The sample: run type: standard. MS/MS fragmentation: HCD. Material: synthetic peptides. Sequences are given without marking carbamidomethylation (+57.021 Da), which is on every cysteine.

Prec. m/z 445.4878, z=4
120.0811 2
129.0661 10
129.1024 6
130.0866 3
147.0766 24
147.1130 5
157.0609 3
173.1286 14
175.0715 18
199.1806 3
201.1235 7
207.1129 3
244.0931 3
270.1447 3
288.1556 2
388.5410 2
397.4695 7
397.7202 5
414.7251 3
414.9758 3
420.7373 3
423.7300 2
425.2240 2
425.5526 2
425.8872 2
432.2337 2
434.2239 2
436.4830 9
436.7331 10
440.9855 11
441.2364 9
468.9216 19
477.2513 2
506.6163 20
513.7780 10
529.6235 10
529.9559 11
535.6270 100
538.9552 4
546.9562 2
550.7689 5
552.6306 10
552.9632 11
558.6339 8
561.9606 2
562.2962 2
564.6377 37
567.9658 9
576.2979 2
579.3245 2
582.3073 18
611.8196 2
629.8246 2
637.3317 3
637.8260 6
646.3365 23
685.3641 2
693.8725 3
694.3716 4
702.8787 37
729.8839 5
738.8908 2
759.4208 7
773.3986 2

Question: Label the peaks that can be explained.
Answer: 147.1130 is y1 | 434.2239 is y4 | 420.7373 is y7++ | 513.7780 is y8++ | 582.3073 is y9++ | 388.5410 is y9+++ | 646.3365 is y10++ | 702.8787 is y11++ | 468.9216 is y11+++ | 759.4208 is y12++ | 506.6163 is y12+++ | 535.6270 is y13+++ | 564.6377 is y14+++ | 423.7300 is y14++++ | 175.0715 is b2 | 129.1024 is y1-H2O | 130.0866 is y1-NH3 | 637.3317 is y10-H2O++ | 637.8260 is y10-NH3++ | 693.8725 is y11-H2O++ | 694.3716 is y11-NH3++ | 157.0609 is b2-H2O | 244.0931 is b3-H2O | 147.0766 is a2 | 440.9855 is prec-H2O++++ | 441.2364 is prec-NH3++++ | 173.1286 is internal SL-CO | 201.1235 is internal SL | 270.1447 is internal SSL-H2O | 288.1556 is internal SSL

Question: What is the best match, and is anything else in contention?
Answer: SSSLIQHWRIHTGEK
Certainty: very strong, 99%
Other candidates: none close